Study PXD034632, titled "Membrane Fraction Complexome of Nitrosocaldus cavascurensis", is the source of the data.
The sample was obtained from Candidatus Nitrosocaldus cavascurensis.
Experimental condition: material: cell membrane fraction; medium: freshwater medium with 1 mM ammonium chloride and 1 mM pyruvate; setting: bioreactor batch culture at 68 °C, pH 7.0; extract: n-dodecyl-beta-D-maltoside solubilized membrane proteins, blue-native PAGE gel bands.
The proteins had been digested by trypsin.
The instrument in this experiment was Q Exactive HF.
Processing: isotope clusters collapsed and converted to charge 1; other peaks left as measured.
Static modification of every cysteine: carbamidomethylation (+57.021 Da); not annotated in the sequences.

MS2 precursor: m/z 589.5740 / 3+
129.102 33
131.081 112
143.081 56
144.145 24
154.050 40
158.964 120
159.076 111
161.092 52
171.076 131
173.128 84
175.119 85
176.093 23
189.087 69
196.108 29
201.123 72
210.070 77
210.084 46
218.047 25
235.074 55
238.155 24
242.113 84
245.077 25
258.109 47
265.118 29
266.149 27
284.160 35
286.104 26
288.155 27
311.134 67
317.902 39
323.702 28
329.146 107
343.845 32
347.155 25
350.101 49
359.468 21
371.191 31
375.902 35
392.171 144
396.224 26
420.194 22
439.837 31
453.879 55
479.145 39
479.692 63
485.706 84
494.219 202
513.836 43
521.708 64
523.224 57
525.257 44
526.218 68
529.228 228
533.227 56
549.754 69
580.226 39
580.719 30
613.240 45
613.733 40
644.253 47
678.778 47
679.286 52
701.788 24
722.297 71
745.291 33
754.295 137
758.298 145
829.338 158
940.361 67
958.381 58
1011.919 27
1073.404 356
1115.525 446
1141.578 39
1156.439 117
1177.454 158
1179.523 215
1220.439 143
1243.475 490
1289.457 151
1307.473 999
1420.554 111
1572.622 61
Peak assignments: y1 = 175.12; y3 = 392.17; y4 = 529.23; y4++ = 265.12; y5 = 644.25; y6 = 758.30; y7 = 829.34; y8 = 958.38; y8++ = 479.69; y9 = 1073.40; y10 = 1220.44; y11 = 1307.47; y12 = 1420.55; y13++ = 754.30; b2 = 159.08; b4 = 347.16; y8-H2O = 940.36; y10-CH4SO = 1156.44; y11-CH4SO = 1243.48; y11-H2O = 1289.46; y13-CH4SO++ = 722.30; y13-H2O++ = 745.29; b3-H2O = 242.11; b4-H2O = 329.15; a2 = 131.08; internal ST-CO = 161.09; internal ST-H2O = 171.08; internal SI-CO = 173.13; internal ST = 189.09; internal SI = 201.12; internal SM(ox) = 235.07; internal DE = 245.08; internal SIS = 288.16; internal SM(ox)D = 350.10; internal SM(ox)DE = 479.15
Shortlist: {"ASTSISM(ox)DEANDHGCR": 0.99}
PTMs: oxidation on M7
Elemental formula: C66H107N23O30S2
Monoisotopic mass: 1765.6996 Da
Precursor mass error: +0.3 ppm
From protein: Oligopeptide transport ATP-binding protein AppF (appF, A0A2K5AS19)
Protein's organism: Candidatus Nitrosocaldus
Neutral mass: 1765.700 Da
Order taken from the database: A1-S2, G14-C15